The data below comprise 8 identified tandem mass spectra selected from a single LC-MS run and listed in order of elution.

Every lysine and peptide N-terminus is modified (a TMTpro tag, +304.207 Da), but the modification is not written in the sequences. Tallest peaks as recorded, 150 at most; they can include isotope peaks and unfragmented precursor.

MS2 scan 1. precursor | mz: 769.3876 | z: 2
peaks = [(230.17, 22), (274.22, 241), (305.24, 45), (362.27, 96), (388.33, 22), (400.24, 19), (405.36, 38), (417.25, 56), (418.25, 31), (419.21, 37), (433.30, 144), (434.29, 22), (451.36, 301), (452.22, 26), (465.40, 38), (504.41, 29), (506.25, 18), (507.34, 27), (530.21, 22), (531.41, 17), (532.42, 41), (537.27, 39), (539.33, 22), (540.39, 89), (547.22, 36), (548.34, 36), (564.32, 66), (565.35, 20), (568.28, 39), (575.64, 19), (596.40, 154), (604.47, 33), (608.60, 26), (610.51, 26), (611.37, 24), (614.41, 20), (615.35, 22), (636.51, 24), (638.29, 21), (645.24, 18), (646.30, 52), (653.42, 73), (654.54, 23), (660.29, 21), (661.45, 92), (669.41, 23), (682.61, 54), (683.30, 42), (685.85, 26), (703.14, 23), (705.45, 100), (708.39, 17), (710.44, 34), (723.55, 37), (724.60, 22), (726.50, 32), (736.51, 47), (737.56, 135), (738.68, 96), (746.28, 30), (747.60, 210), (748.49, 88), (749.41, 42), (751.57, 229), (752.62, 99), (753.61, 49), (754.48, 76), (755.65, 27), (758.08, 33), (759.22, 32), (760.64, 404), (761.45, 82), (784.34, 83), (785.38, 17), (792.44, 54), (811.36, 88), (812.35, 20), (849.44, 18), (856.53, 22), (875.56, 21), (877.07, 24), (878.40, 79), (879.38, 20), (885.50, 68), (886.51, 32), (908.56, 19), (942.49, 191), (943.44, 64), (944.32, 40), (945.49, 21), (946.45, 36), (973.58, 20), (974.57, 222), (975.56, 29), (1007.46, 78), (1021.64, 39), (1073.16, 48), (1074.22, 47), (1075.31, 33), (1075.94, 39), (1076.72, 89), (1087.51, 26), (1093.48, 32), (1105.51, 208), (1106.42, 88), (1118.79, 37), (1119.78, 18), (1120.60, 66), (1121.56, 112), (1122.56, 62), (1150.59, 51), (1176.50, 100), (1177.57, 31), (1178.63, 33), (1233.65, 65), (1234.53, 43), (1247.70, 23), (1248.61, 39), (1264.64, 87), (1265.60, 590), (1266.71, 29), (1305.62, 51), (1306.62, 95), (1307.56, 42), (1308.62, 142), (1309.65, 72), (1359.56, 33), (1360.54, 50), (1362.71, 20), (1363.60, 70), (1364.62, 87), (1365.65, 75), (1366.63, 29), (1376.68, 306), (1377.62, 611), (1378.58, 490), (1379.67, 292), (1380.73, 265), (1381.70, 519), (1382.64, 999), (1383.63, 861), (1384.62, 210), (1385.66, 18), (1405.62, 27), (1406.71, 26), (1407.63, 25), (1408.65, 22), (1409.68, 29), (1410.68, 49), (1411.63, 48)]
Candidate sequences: {"GAYGTGYFGQGR": "99%"}
Modifications: only the fixed ones
Mass error: -2.6 ppm
Protein match: ATP-dependent RNA helicase A (DHX9, Q08211)
Precursor neutral mass: 1536.761 Da
Labelled peaks:
y4 417.25
y5 564.32
y7 784.34
y8 885.50
y9 942.49
y10 1105.51
y11 1176.50
b1 362.27
b2 433.30
b3 596.40
b4 653.42
b5 754.48
b6 811.36
b7 974.57
b8 1121.56
b9 1178.63
b10 1306.62
b11 1363.60
y4-NH3 400.24
y10-H2O 1087.51
b5-H2O 736.51
a2 405.36
a3 568.28
a5 726.50
parent-H2O++ 760.64
b2 M+1 434.29
y5 M+1 565.35
b4 M+1 654.54
b5 M+1 755.65
y7 M+1 785.38
b6 M+1 812.35
y8 M+1 886.51
y9 M+1 943.44
b7 M+1 975.56
y10 M+1 1106.42
b8 M+1 1122.56
y11 M+1 1177.57
b10 M+1 1307.56

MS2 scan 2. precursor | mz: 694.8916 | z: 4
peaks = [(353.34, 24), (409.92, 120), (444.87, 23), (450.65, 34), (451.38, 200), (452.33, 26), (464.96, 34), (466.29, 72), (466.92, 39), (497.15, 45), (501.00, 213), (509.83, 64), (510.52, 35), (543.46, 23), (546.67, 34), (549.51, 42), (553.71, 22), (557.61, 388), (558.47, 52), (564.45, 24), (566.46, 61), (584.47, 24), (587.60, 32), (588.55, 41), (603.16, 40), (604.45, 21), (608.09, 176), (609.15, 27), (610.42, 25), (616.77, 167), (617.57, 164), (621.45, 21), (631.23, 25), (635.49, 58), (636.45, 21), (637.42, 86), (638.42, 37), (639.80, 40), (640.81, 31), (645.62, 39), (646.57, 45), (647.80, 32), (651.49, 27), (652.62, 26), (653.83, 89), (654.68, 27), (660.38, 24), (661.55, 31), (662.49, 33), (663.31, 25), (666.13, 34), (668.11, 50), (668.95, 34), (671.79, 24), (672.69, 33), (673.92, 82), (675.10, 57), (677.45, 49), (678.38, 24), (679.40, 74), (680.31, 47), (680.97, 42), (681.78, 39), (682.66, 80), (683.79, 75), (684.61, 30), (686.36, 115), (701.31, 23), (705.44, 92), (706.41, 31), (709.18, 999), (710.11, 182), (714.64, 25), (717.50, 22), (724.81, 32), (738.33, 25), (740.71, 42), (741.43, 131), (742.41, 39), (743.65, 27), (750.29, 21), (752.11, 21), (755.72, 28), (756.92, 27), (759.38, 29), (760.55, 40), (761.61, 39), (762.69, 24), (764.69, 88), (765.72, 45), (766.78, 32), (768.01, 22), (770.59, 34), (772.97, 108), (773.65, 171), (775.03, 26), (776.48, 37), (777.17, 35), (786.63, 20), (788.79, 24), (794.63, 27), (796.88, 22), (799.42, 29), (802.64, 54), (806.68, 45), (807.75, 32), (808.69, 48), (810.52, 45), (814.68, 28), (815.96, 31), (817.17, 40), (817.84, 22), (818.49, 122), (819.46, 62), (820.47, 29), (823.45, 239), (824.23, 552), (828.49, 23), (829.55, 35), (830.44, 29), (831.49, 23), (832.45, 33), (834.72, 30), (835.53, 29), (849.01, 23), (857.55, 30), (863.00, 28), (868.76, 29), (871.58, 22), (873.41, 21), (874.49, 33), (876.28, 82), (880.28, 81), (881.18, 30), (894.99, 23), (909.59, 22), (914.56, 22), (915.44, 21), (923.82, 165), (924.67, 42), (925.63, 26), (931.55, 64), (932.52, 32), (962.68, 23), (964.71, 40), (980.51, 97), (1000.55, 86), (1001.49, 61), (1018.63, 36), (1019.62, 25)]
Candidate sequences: {"GNNDILSITQPDVIYQIHK": "99%"}
Modifications: only the fixed ones
Mass error: -1.6 ppm
Protein match: Methionine synthase (MTR, Q99707)
Precursor neutral mass: 2775.537 Da
Labelled peaks:
y1 451.38
y4 829.55
y9++ 709.18
y10++ 772.97
y11++ 823.45
y12++ 880.28
y13++ 923.82
y14++ 980.51
y14+++ 653.83
b4 705.44
b5 818.49
b5++ 409.92
b6 931.55
b7 1018.63
b9++ 616.77
b7-H2O 1000.55
b9-H2O++ 608.09
y1 M+1 452.33
b4 M+1 706.41
b5 M+1 819.46
b6 M+1 932.52
b7-H2O M+1 1001.49
b7 M+1 1019.62

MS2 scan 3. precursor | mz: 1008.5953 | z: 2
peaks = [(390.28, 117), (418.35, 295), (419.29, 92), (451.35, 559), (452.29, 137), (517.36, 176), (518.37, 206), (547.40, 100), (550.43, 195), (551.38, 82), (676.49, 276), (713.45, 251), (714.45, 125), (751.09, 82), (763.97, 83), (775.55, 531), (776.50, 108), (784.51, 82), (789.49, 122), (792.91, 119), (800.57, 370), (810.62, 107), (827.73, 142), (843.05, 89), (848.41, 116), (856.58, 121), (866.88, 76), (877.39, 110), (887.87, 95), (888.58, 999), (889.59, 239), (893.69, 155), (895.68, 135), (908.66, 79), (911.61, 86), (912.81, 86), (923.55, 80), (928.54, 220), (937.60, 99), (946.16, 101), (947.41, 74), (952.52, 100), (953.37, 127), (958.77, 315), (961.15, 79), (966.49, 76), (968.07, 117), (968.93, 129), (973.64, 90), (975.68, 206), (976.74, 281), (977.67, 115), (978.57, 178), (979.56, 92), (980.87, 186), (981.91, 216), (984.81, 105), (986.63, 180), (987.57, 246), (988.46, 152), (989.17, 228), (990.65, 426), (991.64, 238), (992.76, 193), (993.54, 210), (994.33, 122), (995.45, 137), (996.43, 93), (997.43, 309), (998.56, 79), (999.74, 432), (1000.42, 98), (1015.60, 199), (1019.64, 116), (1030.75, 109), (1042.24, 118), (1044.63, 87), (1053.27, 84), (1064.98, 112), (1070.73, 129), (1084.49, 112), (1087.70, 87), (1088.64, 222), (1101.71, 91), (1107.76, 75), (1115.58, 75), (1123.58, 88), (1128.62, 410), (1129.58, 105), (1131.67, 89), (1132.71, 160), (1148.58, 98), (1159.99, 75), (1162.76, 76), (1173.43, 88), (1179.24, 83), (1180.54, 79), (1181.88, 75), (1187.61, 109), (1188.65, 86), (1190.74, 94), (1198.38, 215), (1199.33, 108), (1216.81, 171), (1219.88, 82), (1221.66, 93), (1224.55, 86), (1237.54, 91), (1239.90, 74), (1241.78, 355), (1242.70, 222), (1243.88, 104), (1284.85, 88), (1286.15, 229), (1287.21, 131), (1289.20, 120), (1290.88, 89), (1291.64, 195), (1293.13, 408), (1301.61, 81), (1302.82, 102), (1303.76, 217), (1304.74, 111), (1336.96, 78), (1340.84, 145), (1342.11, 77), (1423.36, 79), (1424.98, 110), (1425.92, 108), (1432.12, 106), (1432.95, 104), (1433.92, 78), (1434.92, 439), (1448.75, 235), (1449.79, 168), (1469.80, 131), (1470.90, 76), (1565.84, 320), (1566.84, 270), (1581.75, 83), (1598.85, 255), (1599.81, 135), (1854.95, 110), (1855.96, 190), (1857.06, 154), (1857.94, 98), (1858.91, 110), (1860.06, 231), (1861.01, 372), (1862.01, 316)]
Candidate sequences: {"IEEVLLSQSYVK": "99%"}
Modifications: only the fixed ones
Mass error: -2.0 ppm
Protein match: Protein strawberry notch homolog 1 (SBNO1, A3KN83)
Precursor neutral mass: 2015.176 Da
Labelled peaks:
y1 451.35
y2 550.43
y3 713.45
y4 800.57
y5 928.54
y6 1015.60
y7 1128.62
y8 1241.78
y9 1340.84
y10 1469.80
y11 1598.85
b1 418.35
b2 547.40
b3 676.49
b4 775.55
b5 888.58
b7 1088.64
b8 1216.81
b9 1303.76
b11 1565.84
b7-H2O 1070.73
b10-H2O 1448.75
a1 390.28
parent-H2O++ 999.74
b1 M+1 419.29
y1 M+1 452.29
y2 M+1 551.38
y3 M+1 714.45
b4 M+1 776.50
b5 M+1 889.59
y7 M+1 1129.58
y8 M+1 1242.70
b9 M+1 1304.74
y10 M+1 1470.90
b11 M+1 1566.84
y11 M+1 1599.81

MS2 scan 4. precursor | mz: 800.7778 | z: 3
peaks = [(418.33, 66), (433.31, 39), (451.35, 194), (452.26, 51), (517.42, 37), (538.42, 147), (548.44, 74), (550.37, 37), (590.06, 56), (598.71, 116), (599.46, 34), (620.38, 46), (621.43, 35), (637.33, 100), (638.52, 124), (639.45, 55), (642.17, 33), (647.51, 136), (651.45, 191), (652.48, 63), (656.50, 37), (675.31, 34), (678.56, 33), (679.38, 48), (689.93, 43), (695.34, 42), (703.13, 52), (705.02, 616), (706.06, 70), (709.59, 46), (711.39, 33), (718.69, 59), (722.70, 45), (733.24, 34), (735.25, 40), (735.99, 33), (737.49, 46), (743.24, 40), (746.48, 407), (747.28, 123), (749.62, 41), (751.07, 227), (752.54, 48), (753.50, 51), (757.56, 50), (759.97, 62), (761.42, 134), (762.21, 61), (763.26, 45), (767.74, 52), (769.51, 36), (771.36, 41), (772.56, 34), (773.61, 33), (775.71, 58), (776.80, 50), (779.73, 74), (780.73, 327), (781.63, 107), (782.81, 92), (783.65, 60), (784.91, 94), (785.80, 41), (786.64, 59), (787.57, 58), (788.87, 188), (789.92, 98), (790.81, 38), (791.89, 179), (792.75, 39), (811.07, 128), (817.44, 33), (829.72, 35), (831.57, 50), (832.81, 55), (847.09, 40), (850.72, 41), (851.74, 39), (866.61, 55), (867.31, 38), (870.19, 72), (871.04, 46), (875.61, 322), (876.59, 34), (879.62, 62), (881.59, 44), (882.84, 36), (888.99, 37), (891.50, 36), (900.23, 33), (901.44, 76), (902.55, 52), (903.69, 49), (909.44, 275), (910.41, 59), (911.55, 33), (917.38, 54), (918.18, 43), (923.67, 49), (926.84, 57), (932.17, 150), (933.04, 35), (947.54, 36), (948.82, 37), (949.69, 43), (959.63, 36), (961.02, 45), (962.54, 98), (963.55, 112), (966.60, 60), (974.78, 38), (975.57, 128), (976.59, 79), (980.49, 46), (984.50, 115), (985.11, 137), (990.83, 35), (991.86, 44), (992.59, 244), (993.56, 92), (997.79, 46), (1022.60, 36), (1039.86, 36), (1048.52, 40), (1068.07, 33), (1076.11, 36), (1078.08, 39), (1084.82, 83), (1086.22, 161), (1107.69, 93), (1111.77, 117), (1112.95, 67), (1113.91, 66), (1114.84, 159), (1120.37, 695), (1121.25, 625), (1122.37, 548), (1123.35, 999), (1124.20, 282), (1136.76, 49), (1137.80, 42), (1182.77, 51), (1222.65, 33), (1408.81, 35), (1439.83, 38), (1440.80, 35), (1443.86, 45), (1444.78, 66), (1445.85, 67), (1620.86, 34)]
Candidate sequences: {"QAFEELRDDLVELSK": "99%"}
Modifications: only the fixed ones
Mass error: -3.2 ppm
Protein match: Pumilio homolog 3 (PUM3, Q15397)
Precursor neutral mass: 2399.312 Da
Labelled peaks:
y1 451.35
y2 538.42
y4 780.73
y5 879.62
y6 992.59
y7 1107.69
y8 1222.65
y9++ 689.93
y10++ 746.48
y14++ 984.50
b5 909.44
b6 1022.60
b8++ 647.51
b9 1408.81
b9++ 705.02
b10++ 761.42
b13++ 932.17
b5-H2O 891.50
b8-H2O++ 638.52
y3 or b3 651.45
b11++ or y11++ 811.07
b12++ or y12++ 875.61
y1 M+1 452.26
y4 M+1 781.63
b5 M+1 910.41
y6 M+1 993.56

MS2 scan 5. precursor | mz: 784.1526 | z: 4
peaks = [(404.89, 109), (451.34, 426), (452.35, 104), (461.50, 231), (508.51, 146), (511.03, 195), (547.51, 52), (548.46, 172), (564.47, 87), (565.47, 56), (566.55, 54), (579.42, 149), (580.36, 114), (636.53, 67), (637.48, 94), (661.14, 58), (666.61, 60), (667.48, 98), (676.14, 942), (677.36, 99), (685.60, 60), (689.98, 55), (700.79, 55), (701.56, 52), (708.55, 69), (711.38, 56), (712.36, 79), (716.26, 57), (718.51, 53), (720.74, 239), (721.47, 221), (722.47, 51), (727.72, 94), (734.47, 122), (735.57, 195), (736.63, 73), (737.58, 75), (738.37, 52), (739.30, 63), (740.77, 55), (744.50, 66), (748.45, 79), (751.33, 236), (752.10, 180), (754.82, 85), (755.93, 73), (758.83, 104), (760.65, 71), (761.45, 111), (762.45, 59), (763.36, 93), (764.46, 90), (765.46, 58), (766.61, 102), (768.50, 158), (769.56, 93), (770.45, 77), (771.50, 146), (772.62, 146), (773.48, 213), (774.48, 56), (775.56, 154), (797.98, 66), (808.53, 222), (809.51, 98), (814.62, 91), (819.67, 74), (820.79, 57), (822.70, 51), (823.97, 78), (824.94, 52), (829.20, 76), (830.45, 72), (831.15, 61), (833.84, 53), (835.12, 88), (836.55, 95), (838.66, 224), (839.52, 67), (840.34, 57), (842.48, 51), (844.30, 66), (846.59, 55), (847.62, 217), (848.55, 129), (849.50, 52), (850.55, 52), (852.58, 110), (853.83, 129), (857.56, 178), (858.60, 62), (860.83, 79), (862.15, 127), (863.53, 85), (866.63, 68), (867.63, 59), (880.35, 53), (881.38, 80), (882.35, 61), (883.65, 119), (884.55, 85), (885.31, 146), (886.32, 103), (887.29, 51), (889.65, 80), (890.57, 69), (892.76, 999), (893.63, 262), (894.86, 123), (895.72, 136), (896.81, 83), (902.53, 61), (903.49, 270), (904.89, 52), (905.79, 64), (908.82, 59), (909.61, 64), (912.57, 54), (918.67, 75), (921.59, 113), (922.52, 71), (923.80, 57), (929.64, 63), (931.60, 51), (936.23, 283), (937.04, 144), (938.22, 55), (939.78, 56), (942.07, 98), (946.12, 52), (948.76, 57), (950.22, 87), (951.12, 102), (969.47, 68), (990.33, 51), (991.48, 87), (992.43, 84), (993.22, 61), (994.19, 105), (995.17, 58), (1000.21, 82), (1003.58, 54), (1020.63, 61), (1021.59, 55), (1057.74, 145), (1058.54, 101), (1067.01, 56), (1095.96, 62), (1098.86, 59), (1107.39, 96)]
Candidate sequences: {"GVFEAIVDQSPFVPEETM[Oxidation]EEQK": "99%"}
Modifications: oxidation on M18
Mass error: -0.3 ppm
Protein match: Ribosomal RNA processing protein 1 homolog B (RRP1B, Q14684)
Precursor neutral mass: 3132.581 Da
Labelled peaks:
y1 451.34
y2 579.42
y3 708.55
y12++ 892.76
y13++ 936.23
y14++ 1000.21
y15++ 1057.74
y16++ 1107.39
b5 808.53
b6 921.59
b7 1020.63
b10++ 676.14
b13++ 847.62
y1 M+1 452.35
b5 M+1 809.51
b6 M+1 922.52

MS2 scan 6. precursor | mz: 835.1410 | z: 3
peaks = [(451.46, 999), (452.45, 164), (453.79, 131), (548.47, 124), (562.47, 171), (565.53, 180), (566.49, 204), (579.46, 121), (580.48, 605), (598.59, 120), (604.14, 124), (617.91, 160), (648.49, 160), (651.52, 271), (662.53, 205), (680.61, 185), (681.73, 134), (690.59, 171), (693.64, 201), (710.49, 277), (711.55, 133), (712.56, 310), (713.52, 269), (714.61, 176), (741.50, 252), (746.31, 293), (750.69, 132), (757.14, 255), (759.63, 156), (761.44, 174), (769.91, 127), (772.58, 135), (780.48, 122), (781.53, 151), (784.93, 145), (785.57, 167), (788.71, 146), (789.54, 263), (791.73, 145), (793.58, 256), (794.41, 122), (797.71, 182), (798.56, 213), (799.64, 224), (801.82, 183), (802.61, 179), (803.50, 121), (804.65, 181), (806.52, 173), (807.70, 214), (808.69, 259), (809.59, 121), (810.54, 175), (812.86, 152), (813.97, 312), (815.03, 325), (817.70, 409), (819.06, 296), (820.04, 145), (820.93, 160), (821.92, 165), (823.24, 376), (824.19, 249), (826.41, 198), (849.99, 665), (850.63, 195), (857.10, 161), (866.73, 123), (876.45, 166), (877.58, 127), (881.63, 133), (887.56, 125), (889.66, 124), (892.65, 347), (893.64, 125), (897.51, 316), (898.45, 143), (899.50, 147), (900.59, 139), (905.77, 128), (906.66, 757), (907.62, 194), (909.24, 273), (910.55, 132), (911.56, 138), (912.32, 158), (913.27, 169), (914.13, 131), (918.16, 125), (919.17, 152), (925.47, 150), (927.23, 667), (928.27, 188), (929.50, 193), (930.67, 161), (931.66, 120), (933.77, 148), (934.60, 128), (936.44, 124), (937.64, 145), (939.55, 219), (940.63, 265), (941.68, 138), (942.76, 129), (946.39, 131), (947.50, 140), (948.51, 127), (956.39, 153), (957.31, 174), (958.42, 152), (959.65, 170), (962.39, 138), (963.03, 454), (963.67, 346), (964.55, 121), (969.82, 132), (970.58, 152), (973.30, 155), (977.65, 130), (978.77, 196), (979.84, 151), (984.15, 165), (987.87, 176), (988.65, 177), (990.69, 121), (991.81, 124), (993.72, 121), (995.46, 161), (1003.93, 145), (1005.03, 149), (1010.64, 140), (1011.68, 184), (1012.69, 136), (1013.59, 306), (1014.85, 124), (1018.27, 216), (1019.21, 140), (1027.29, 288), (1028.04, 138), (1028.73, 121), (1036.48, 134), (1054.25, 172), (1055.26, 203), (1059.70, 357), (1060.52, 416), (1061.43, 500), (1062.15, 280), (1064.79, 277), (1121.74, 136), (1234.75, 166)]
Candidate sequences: {"VLYLLSQLQQSQM[Oxidation]AEK": "99%"}
Modifications: oxidation on M13
Mass error: -0.0 ppm
Protein match: Chromosome-associated kinesin KIF4A (KIF4A, O95239)
Precursor neutral mass: 2502.401 Da
Labelled peaks:
y1 451.46
y2 580.48
y3 651.52
y4 798.56
y6 1013.59
y11++ 799.64
b4 793.58
b5 906.66
b6 993.72
b7 1121.74
b8 1234.75
b13++ 927.23
b14++ 963.03
b15++ 1027.29
y1 M+1 452.45
b4 M+1 794.41
b5 M+1 907.62

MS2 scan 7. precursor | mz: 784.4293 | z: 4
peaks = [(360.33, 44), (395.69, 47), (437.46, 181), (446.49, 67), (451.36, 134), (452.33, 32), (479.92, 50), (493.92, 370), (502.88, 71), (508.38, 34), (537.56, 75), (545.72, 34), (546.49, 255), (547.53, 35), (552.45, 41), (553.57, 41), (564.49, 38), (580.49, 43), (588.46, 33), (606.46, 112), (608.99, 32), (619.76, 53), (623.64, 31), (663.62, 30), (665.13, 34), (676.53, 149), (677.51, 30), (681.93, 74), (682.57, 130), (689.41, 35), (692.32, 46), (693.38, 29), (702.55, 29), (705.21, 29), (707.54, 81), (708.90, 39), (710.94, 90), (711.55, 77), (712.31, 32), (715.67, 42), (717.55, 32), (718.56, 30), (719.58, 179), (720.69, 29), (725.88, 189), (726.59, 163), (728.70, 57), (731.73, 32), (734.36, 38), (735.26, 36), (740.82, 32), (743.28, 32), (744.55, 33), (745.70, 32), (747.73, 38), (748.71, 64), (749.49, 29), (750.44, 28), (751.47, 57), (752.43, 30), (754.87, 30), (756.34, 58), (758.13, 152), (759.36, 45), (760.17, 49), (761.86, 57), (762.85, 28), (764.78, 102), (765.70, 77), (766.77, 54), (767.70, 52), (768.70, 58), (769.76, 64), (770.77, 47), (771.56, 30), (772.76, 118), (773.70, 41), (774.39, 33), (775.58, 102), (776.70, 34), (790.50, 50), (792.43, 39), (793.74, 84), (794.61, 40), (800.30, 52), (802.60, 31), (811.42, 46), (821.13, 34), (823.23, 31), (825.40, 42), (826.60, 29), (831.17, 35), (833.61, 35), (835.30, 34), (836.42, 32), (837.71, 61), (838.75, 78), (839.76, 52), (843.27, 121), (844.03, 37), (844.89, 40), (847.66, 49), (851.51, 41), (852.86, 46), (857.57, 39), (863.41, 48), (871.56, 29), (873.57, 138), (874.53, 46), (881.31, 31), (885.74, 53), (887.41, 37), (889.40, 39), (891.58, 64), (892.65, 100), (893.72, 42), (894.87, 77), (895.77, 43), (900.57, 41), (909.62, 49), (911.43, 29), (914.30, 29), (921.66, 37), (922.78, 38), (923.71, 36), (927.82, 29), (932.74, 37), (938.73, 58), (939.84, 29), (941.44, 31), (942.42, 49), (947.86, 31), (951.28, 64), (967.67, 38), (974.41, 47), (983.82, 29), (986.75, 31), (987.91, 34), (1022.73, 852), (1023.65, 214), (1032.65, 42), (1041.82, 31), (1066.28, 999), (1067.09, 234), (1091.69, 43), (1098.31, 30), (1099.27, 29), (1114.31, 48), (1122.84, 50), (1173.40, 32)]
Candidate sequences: {"TSIIATISPASLNLEETLSTLEYAHR": "90%"}
Modifications: only the fixed ones
Mass error: +1.6 ppm
Protein match: Kinesin-like protein KIF11 (KIF11, P52732)
Precursor neutral mass: 3133.688 Da
Labelled peaks:
y4 546.49
y18++ 1022.73
y19++ 1066.28
b3 606.46
b4 719.58
b6-H2O 873.57
y4 M+1 547.53
b4 M+1 720.69
b6-H2O M+1 874.53

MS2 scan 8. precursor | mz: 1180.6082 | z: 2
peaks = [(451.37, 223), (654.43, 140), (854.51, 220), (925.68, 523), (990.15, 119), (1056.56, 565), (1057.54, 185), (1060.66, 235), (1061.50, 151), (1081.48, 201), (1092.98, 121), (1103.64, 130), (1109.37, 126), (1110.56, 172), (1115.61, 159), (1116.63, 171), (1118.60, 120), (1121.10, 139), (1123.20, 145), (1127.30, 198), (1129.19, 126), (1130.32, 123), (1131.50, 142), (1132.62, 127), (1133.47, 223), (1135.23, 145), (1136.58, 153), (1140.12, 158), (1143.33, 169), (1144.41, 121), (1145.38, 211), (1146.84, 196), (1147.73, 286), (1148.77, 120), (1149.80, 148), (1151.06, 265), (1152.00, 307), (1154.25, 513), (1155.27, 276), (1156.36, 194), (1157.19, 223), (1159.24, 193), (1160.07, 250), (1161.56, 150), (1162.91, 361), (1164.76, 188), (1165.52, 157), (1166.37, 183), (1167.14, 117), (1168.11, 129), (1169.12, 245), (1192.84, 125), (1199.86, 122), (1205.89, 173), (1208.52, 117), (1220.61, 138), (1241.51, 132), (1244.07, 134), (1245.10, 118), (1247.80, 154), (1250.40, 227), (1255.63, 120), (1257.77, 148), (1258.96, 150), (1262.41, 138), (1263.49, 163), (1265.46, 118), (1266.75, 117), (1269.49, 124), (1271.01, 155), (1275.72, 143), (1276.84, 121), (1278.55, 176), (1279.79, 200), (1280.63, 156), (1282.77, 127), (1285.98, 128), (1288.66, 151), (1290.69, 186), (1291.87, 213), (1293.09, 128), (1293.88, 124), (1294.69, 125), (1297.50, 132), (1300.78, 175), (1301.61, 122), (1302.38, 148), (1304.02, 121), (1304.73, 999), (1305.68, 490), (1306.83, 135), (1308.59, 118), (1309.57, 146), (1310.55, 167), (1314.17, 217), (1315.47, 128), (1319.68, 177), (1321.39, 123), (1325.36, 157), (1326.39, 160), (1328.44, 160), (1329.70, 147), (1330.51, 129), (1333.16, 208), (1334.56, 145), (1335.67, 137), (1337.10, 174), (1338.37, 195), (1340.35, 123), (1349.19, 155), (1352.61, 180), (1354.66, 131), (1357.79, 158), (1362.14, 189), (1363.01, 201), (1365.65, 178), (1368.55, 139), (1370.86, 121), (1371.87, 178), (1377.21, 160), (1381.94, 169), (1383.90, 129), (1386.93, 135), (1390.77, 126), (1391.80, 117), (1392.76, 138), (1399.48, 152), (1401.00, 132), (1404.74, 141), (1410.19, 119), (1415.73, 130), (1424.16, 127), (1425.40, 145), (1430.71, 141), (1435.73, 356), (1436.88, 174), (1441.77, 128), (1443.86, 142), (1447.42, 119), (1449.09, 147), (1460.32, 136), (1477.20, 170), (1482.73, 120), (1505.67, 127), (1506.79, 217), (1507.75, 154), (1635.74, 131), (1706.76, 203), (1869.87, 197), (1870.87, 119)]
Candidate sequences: {"WYAEAMPFPLNFFLPGR": "90%"}
Modifications: only the fixed ones
Mass error: -5.5 ppm
Protein match: Metaxin-1 (MTX1, Q13505)
Precursor neutral mass: 2359.202 Da
Labelled peaks:
y9 1060.66
y11 1304.73
y12 1435.73
y13 1506.79
y16 1869.87
b2 654.43
b4 854.51
b5 925.68
b6 1056.56
b6 M+1 1057.54
y9 M+1 1061.50
y11 M+1 1305.68
y12 M+1 1436.88
y13 M+1 1507.75
y16 M+1 1870.87

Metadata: The sample was taken from Homo sapiens. HEK293T cells were subjected to Torin1 treatment or withdrawal of single amino acids, and newly synthesized proteins were labelled with azidohomoalanine, enriched on streptavidin and quantified by TMTpro 16plex. Sample conditions: strain: HEK293T; material: cultured cells; extract: AHA-labelled newly synthesized proteins, streptavidin enrichment. Proteins were proteolysed with trypsin. MS instrument: Orbitrap Fusion Lumos | fragmentation: CID. Fragment m/z values are accurate only to about 0.5.